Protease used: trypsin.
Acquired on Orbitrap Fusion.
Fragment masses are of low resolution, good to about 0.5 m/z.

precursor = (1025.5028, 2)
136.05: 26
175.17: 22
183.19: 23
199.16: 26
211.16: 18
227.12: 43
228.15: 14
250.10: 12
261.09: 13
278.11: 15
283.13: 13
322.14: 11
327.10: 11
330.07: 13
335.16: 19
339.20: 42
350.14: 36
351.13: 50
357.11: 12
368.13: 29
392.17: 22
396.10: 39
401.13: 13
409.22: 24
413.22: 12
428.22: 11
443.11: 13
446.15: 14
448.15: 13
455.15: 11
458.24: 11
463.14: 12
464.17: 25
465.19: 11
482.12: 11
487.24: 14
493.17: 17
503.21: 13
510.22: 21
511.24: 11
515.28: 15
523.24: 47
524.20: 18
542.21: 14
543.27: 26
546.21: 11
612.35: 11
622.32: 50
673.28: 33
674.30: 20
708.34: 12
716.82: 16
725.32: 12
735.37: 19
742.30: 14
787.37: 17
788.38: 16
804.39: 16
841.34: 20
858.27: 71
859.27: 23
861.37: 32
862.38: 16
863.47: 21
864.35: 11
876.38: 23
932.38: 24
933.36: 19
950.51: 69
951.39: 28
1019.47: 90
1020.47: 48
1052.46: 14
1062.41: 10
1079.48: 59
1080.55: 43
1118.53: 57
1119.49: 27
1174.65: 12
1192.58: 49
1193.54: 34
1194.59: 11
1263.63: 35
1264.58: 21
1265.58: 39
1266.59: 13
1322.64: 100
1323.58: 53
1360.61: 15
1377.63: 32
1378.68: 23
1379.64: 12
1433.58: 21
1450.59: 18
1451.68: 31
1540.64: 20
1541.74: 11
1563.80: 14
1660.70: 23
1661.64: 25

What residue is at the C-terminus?
Arginine, i.e. R.

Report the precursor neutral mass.
Evaluating 2 × (m/z − 1.00728) gives 2048.991 Da.

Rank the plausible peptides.
[Gln->pyro-Glu]-QNGINYNALESQIVNSFR
P(correct): 0.99

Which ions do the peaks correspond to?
{"y1": 175.17, "y2": 322.14, "y3": 409.22, "y4": 523.24, "y5": 622.32, "y6": 735.37, "y7": 863.47, "y8": 950.51, "y9": 1079.48, "y10": 1192.58, "y11": 1263.63, "y12": 1377.63, "y13": 1540.64, "b3": 283.13, "b4": 396.10, "b5": 510.22, "b6": 673.28, "b7": 787.37, "b8": 858.27, "y3-NH3": 392.17, "y12-NH3": 1360.61, "b5-NH3": 493.17, "b8-NH3": 841.34, "a4": 368.13, "a5": 482.12, "imm(Y)": 136.05, "y4 M+1": 524.20, "b8 M+1": 859.27, "y7 M+1": 864.35, "y8 M+1": 951.39, "y9 M+1": 1080.55, "y10 M+1": 1193.54, "y11 M+1": 1264.58, "y12 M+1": 1378.68, "y13 M+1": 1541.74}

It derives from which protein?
peptidylprolyl isomerase (Tery_3559, Q10YN0), residues 84 to 101.